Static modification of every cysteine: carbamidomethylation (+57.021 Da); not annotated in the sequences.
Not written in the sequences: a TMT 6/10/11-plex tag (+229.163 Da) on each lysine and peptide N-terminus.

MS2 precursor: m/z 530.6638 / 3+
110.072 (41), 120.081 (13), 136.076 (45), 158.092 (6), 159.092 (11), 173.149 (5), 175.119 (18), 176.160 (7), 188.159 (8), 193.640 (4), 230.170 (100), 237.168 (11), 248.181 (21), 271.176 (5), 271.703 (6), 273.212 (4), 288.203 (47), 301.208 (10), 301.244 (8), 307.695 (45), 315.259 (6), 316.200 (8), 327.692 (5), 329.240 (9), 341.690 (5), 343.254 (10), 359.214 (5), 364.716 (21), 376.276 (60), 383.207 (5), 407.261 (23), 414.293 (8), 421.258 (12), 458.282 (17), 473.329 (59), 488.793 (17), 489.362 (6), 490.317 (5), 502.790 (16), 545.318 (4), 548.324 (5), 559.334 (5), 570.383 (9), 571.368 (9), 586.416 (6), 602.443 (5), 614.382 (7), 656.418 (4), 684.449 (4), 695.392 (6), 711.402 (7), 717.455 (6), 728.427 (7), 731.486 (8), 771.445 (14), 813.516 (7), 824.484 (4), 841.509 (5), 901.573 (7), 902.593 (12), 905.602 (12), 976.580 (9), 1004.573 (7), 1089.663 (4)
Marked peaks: 376.276 is y1 | 473.329 is y2 | 237.168 is y2(2+) | 586.416 is y3 | 193.640 is b1(2+) | 614.382 is b3 | 307.695 is b3(2+) | 728.427 is b4 | 364.716 is b4(2+) | 841.509 is b5 | 421.258 is b5(2+) | 1004.573 is b6 | 502.790 is b6(2+) | 559.334 is b7(2+) | 711.402 is b4-17 | 824.484 is b5-17 | 813.516 is a5 | 976.580 is a6 | 136.076 is imm(Y) | 230.170 is whole tag
Rank 1: RIDNLYLPK
Estimated confidence: 99%
Chemical formula: C68[13C]8H126N16[15N]2O18
Monoisotopic mass: 1588.9707 Da
Mass error: -0.7 ppm
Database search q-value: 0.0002
Source protein: Serpin family A member 3 (SERPINA3, A0A8P0NIS8)
Residues: 308-316
Neutral mass: 1588.970 Da

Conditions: The specimen is from Canis lupus familiaris. Recorded for this sample: material: blood plasma. For digestion, trypsin was used. Instrument: Q Exactive Plus.